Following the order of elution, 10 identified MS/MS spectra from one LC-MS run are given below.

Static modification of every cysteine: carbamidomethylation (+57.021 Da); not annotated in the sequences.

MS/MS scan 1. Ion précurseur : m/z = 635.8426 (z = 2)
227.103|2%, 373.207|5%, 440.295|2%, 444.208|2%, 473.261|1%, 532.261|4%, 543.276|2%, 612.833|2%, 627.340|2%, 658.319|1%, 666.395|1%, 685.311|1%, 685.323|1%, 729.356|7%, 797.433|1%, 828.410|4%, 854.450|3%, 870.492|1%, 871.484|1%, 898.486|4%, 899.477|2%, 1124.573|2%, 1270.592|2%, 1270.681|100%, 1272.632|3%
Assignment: VLARPEMTPEK
Reliability: 90%
Chemical formula: C55H95N15O17S
Intensity explained: 75%
Residues whose order the peaks leave open: V1-R4, P5-E6, P9-E10
Annotation: [(373.207, "y3"), (440.295, "b4"), (627.340, "parent-17^2"), (666.395, "b6"), (797.433, "b7"), (898.486, "b8"), (1124.573, "b10"), (1270.681, "parent")]

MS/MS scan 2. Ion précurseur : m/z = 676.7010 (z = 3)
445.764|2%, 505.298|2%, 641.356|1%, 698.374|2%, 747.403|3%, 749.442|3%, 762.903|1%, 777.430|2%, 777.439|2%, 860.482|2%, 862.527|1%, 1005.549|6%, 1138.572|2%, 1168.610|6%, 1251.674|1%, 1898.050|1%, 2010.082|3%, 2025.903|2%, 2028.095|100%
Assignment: LATRPTHLDYLNQSTGLK
Reliability: 90%
Chemical formula: C89H146N26O28
Intensity explained: 92%
Residues whose order the peaks leave open: L1-H7, S14-K18
Annotation: [(445.764, "b8^2"), (505.298, "y5"), (641.356, "b11^2"), (698.374, "b12^2"), (747.403, "y7"), (749.442, "a7"), (777.439, "b7"), (860.482, "y8"), (1005.549, "b9"), (1138.572, "y10"), (1168.610, "b10"), (1251.674, "y11"), (2028.095, "parent")]

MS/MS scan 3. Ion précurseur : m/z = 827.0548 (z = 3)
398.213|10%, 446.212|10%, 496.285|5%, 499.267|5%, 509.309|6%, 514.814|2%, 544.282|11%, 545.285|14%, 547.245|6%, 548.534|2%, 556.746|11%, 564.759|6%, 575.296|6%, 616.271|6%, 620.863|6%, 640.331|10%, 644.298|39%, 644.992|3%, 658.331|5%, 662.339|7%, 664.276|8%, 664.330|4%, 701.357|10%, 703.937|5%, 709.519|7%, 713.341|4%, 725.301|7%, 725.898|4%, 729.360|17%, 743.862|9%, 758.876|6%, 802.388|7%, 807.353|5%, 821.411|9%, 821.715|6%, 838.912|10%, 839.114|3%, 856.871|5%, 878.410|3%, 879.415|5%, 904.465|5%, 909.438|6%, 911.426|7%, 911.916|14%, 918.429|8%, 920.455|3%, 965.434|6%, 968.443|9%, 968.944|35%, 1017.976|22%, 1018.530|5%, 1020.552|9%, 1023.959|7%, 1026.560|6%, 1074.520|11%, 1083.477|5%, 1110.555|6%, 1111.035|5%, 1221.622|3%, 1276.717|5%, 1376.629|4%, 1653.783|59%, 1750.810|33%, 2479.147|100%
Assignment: MEALVNAPAKPNDYSAYPDAEGR
Reliability: 99%
Chemical formula: C107H163N29O37S
Intensity explained: 52%
Residues whose order the peaks leave open: M1-A3, A9-D13, D19-R23
Annotation: [(544.282, "b5"), (547.245, "y5"), (564.759, "y10^2"), (644.298, "y6"), (658.331, "b6"), (729.360, "b7"), (807.353, "y7"), (878.410, "y8"), (909.438, "b17-18^2"), (911.426, "y17^2"), (918.429, "b17^2"), (965.434, "y9"), (968.443, "y18^2"), (1017.976, "y19^2"), (1074.520, "y20^2"), (1653.783, "y15"), (1750.810, "y16"), (2479.147, "parent")]

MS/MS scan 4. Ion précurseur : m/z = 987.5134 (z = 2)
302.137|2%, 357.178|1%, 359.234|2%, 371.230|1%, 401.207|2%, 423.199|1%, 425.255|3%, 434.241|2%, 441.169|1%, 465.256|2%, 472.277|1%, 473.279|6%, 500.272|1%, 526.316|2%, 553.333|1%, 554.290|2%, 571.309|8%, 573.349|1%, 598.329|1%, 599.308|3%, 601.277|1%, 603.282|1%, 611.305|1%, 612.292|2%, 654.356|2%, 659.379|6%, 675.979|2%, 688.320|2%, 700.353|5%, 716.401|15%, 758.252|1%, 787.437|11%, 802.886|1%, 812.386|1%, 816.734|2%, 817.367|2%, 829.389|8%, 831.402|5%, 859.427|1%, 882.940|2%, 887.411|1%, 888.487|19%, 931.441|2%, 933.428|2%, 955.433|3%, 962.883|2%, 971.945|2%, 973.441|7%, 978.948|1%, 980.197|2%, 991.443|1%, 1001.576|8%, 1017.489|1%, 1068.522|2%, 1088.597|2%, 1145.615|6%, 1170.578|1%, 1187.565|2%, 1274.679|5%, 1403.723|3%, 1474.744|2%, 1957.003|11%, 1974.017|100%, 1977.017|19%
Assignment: VGLTEAEEGSITAGSVNAIR
Reliability: 99%
Chemical formula: C82H140N24O32
Intensity explained: 39%
Residues whose order the peaks leave open: V1-T4, S15-V16, A18-R20
Annotation: [(359.234, "y3"), (371.230, "b4"), (472.277, "a5"), (473.279, "y4"), (500.272, "b5"), (571.309, "b6"), (659.379, "y6"), (700.353, "b7"), (716.401, "y7"), (787.437, "y8"), (829.389, "b8"), (888.487, "y9"), (955.433, "b10-18"), (973.441, "b10"), (1001.576, "y10"), (1068.522, "b11-18"), (1088.597, "y11"), (1145.615, "y12"), (1187.565, "b12"), (1274.679, "y13"), (1403.723, "y14"), (1474.744, "y15")]

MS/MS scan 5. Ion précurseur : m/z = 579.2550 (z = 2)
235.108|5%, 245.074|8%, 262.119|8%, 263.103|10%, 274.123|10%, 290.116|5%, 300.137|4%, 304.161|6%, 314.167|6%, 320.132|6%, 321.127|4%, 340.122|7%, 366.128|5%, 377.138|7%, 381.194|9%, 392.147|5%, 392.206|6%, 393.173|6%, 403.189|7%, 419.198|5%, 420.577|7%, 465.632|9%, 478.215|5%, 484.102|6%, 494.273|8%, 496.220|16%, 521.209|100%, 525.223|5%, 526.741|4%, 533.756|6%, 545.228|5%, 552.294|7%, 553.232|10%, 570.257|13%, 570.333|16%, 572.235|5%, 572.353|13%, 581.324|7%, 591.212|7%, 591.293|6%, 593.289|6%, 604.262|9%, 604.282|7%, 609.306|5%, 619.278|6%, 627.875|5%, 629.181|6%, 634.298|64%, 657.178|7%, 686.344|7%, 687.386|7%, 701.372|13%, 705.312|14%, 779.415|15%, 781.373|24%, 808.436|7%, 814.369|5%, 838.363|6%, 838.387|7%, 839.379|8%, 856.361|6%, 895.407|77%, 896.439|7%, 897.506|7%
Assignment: DFGGFLCGER
Reliability: 99%
Chemical formula: C50H72N14O16S
Intensity explained: 47%
Residues whose order the peaks leave open: D1-F2, C7-G8, E9-R10
Annotation: [(235.108, "a2"), (262.119, "int FGG"), (263.103, "b2"), (274.123, "int LC"), (304.161, "y2"), (478.215, "int GFLC"), (521.209, "y4"), (570.257, "parent-18^2"), (619.278, "b6-18"), (634.298, "y5"), (781.373, "y6"), (838.387, "y7"), (895.407, "y8")]

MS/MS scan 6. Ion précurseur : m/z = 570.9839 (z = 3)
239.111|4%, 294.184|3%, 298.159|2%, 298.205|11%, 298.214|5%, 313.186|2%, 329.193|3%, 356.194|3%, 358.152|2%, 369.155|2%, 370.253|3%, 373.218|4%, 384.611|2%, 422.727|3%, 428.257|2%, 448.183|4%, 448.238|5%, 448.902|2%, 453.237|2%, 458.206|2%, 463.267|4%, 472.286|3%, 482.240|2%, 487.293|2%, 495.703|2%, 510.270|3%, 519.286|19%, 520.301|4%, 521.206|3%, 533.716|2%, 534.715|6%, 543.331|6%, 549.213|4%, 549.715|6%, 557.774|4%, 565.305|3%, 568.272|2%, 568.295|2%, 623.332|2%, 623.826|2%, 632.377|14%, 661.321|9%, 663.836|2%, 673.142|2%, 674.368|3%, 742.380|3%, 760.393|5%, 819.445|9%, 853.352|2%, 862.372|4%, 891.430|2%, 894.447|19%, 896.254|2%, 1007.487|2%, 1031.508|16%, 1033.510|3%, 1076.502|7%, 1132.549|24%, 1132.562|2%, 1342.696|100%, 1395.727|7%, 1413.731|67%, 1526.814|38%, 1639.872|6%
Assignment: ALLAPITHGYMAVTPR
Reliability: 99%
Chemical formula: C78H127N21O20S
Intensity explained: 63%
Residues whose order the peaks leave open: G9-Y10, T14-R16
Annotation: [(239.111, "int TH"), (298.214, "b3"), (356.194, "y3-17"), (358.152, "int HGY"), (373.218, "y3"), (472.286, "y4"), (519.286, "b10^2"), (543.331, "y5"), (557.774, "y10-18^2"), (565.305, "parent-17^3"), (623.332, "y11^2"), (674.368, "y6"), (894.447, "y8"), (1031.508, "y9"), (1132.562, "y10"), (1342.696, "y12"), (1395.727, "y13-18"), (1413.731, "y13"), (1526.814, "y14"), (1639.872, "y15")]

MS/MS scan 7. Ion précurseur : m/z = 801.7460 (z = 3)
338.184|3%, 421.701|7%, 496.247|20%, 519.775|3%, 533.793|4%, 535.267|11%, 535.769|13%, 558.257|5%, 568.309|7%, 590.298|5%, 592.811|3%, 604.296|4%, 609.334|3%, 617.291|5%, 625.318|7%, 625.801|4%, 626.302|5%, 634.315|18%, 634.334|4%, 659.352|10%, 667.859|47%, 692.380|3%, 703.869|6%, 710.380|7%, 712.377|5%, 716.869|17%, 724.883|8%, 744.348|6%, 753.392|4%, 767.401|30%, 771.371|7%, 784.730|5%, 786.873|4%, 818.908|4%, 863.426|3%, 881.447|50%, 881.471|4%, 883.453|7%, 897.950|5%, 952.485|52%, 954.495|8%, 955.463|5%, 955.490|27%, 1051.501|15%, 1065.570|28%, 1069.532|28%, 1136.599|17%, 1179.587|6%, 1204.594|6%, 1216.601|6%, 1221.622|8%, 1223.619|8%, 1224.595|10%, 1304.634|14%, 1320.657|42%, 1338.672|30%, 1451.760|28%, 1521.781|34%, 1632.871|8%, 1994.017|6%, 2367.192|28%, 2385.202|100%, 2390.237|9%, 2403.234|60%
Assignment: QGKEDNVLANPTALANGTLSAYR
Reliability: 99%
Chemical formula: C102H167N31O36
Intensity explained: 65%
Residues whose order the peaks leave open: Q1-D5, N6-V7, L8-A9, P11-T12, S20-A21, Y22-R23
Annotation: [(338.184, "y2"), (496.247, "y4"), (535.267, "b10^2"), (535.769, "b10^2 13C"), (558.257, "b5"), (568.309, "int PTALAN"), (609.334, "y5"), (625.318, "b12-18^2"), (625.801, "b12-17^2"), (626.302, "b12-17^2 13C"), (634.315, "b12^2"), (659.352, "y13-17^2"), (667.859, "y13^2"), (692.380, "y6-18"), (710.380, "y6"), (724.883, "y14^2"), (753.392, "b15-17^2"), (767.401, "y7"), (771.371, "b7"), (818.908, "b16^2"), (863.426, "y8-18"), (881.447, "y8"), (897.950, "b18^2"), (952.485, "y9"), (954.495, "b19^2"), (955.490, "b9"), (1051.501, "b10-18"), (1065.570, "y10"), (1069.532, "b10"), (1136.599, "y11"), (1320.657, "b13-18"), (1338.672, "b13"), (1451.760, "b14"), (1632.871, "y16"), (2403.234, "parent")]

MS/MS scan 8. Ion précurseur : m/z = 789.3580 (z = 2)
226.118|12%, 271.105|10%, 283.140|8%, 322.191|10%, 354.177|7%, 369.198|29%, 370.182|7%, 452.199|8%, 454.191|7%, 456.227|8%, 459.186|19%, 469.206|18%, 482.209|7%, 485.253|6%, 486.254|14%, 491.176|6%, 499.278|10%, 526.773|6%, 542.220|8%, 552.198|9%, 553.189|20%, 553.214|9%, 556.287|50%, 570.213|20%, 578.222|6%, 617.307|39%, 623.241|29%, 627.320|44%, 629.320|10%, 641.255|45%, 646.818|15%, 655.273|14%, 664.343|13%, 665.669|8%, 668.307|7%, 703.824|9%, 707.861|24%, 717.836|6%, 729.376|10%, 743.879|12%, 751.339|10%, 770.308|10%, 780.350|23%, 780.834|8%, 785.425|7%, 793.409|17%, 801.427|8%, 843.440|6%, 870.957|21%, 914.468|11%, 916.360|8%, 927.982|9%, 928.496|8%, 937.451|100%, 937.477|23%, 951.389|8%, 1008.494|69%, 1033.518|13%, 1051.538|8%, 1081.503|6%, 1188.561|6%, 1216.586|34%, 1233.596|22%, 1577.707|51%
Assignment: GDDGPQAFYAAYFR
Reliability: 99%
Chemical formula: C73H96N18O22
Intensity explained: 60%
Residues whose order the peaks leave open: G1-G4, P5-Q6, F8-Y9, F13-R14
Annotation: [(226.118, "int PQ"), (283.140, "int GPQ"), (322.191, "y2"), (354.177, "int GPQA"), (469.206, "int YAAY"), (485.253, "y3"), (542.220, "a6"), (552.198, "b6-18"), (553.189, "b6-17"), (556.287, "y4"), (570.213, "b6"), (617.307, "y10^2"), (623.241, "b7-18"), (627.320, "y5"), (641.255, "b7"), (770.308, "b8-18"), (780.350, "parent-18^2"), (780.834, "parent-17^2"), (937.451, "y7"), (951.389, "b9"), (1008.494, "y8"), (1216.586, "y10-17"), (1233.596, "y10"), (1577.707, "parent")]

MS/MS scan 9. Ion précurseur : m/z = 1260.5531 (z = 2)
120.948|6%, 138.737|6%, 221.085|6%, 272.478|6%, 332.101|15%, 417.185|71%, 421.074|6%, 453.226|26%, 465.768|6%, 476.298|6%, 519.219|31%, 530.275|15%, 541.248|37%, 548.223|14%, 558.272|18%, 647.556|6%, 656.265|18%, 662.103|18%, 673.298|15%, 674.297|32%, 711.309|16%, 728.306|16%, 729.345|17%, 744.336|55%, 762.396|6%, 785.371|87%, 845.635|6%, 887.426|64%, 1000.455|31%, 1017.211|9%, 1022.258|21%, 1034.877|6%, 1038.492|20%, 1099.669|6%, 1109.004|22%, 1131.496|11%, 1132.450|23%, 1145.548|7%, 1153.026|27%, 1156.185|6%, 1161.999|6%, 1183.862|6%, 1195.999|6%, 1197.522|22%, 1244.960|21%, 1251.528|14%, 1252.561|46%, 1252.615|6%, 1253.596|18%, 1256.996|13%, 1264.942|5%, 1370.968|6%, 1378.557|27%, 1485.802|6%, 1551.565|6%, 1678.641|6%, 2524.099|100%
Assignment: GCNILDAQQFDDQETGQFFMR
Reliability: 90%
Chemical formula: C107H158N30O37S2
Intensity explained: 32%
Residues whose order the peaks leave open: G1-N3, F10-T15, G16-F18, F19-R21
Annotation: [(332.101, "b3"), (453.226, "y3"), (519.219, "int QQFD"), (530.275, "a5"), (541.248, "b5-17"), (558.272, "b5"), (656.265, "b6-17"), (673.298, "b6"), (744.336, "b7"), (785.371, "y6"), (1000.455, "b9"), (1251.528, "parent-18^2")]

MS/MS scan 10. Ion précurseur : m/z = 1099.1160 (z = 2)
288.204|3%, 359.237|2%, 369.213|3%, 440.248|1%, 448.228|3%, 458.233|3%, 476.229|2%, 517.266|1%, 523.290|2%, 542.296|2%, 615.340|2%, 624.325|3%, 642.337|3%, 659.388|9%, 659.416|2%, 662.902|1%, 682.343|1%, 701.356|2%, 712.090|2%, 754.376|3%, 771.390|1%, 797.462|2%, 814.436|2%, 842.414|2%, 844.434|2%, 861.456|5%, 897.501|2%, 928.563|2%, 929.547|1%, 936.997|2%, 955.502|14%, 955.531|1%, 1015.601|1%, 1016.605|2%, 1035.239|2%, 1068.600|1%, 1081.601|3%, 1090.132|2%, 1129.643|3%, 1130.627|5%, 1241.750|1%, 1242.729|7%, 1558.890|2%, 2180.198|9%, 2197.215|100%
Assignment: APSALTTEAIINSGLVTAQALR
Reliability: 98%
Chemical formula: C95H165N27O32
Intensity explained: 71%
Residues whose order the peaks leave open: A1-L5, G14-V16, T17-Q19, L21-R22
Annotation: [(288.204, "y2"), (359.237, "y3"), (369.213, "int PSAL"), (440.248, "b5"), (523.290, "b6-18"), (624.325, "b7-18"), (642.337, "b7"), (659.388, "y6"), (771.390, "b8"), (814.436, "a9"), (842.414, "b9"), (928.563, "y9"), (955.502, "b10"), (1015.601, "y10"), (1068.600, "b11"), (1129.643, "y11"), (1242.729, "y12"), (2197.215, "parent")]

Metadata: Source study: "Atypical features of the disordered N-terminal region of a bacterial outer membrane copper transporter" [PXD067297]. Organism(s): Caulobacter vibrioides NA1000. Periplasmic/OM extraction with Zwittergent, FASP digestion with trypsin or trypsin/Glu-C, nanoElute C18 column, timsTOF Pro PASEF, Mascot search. The digestion used trypsin. The spectra were recorded on timsTOF Pro.